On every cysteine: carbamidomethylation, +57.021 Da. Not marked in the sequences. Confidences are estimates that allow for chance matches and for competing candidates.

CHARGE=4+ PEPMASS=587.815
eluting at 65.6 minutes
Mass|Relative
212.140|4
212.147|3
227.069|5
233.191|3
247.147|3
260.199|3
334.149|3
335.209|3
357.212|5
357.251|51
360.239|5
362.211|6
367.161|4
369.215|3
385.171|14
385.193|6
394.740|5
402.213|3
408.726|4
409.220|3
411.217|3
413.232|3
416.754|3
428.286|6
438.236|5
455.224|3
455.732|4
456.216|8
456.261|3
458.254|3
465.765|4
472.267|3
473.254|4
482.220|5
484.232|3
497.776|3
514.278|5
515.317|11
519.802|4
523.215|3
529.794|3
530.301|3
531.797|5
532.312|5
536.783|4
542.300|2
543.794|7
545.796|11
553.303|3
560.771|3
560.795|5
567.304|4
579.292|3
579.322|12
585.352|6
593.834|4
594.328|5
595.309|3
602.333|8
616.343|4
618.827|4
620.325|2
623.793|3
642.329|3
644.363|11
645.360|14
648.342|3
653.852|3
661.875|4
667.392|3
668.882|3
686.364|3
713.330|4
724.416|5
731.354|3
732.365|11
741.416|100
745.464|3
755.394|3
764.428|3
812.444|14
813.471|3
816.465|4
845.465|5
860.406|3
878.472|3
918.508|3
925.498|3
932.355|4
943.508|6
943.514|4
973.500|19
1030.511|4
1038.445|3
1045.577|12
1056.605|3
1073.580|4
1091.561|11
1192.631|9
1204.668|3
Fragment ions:
* 260.199 = y2 +LK
* 357.251 = y3 +P
* 428.286 = y4 +A
* 515.317 = y5 +S
* 644.363 = y6 +E
* 741.416 = y7 +P
* 812.444 = y8 +A
* 530.301 = y18++++
* 731.354 = b6
* 943.508 = b8 +LV
* 472.267 = b8++
* 545.796 = b9++ +F
* 602.333 = b10++ +I
* 362.211 = y7-H2O++
* 925.498 = b8-H2O
* 536.783 = b9-H2O++
* 369.215 = internal SAPL
* 385.171 = internal APES
* 595.309 = internal PESAPL
Rank 1: ETKKEDLVFIFWAPESAPLK
Confidence: 99%
Close rivals: nothing close
Mods: none; Chemical formula: C112H170N24O31; Theoretical neutral mass: 2347.2464 Da; Bond coverage: 12 of 19; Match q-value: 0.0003; Observed mass: 2347.231 Da; Residues the ladder does not order: E1-T2, K3-D6, L7-V8, F11-W12, L19-K20

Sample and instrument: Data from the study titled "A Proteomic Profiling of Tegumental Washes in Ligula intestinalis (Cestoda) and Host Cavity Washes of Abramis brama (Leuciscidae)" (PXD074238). Conditions of this sample: extract: PBS wash with protease inhibitors. The proteins underwent trypsin digestion. MS/MS acquired on timsTOF Pro.